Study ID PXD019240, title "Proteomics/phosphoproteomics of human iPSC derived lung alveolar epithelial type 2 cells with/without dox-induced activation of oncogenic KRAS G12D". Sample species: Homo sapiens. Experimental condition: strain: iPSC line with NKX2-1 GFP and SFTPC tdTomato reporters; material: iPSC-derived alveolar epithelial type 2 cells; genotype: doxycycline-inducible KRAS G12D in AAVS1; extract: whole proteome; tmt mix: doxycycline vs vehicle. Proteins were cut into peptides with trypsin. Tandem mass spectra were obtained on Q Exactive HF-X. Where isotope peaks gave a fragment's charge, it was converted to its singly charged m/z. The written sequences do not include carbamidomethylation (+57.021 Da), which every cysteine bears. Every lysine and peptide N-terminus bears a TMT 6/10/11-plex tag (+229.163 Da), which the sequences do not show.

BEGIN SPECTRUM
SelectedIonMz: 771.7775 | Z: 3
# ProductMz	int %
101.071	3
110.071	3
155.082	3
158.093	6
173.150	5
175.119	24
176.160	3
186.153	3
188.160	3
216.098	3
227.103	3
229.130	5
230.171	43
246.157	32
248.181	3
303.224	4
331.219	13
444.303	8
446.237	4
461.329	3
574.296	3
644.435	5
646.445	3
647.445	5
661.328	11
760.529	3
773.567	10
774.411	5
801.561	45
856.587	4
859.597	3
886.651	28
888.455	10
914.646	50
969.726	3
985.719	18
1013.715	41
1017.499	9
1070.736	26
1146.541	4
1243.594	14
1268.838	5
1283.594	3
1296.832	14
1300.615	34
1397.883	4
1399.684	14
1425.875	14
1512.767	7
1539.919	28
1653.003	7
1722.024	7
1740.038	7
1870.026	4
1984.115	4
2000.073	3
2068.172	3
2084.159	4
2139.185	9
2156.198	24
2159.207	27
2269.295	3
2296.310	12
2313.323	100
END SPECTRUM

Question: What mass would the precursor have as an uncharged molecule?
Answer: 2312.311 Da, i.e. (m/z − 1.00728) × 3.

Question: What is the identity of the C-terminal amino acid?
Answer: Arginine, i.e. R.

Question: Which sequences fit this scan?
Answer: TIKIVGPEENLSQAEAR [99%]

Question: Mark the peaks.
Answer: Q immonium at 101.071, GP internal at 155.082, y1-NH3 at 158.093, y1 at 175.119, SQ internal at 216.098, PE internal at 227.103, y2-NH3 at 229.130, whole tag at 230.171, y2 at 246.157, a1 at 303.224, b1 at 331.219, b2 at 444.303, y4 at 446.237, y5 at 574.296, y6 at 661.328, a3 at 773.567, y7 at 774.411, b3 at 801.561, a4 at 886.651, y8 at 888.455, b4 at 914.646, a5 at 985.719, b5 at 1013.715, y9 at 1017.499, b6 at 1070.736, y10 at 1146.541, y11 at 1243.594, a8 at 1268.838, y12-NH3 at 1283.594, b8 at 1296.832, y12 at 1300.615, a9 at 1397.883, y13 at 1399.684, b9 at 1425.875, y14 at 1512.767, b10 at 1539.919, b11 at 1653.003, b12-H2O at 1722.024, b12 at 1740.038, y15 at 1870.026, b15 at 2068.172, prec at 2313.323

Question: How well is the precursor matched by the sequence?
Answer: Calculation gives m/z 771.7775, hence an error of +0.1 ppm.

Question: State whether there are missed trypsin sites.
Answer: It contains 1, located after K3.

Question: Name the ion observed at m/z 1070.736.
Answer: m/z 1070.736 represents b6, namely the first 6 residues (TIKIVG), charge 1+.

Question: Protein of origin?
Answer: Procollagen-lysine,2-oxoglutarate 5-dioxygenase 2 (PLOD2, O00469), residues 356 to 372.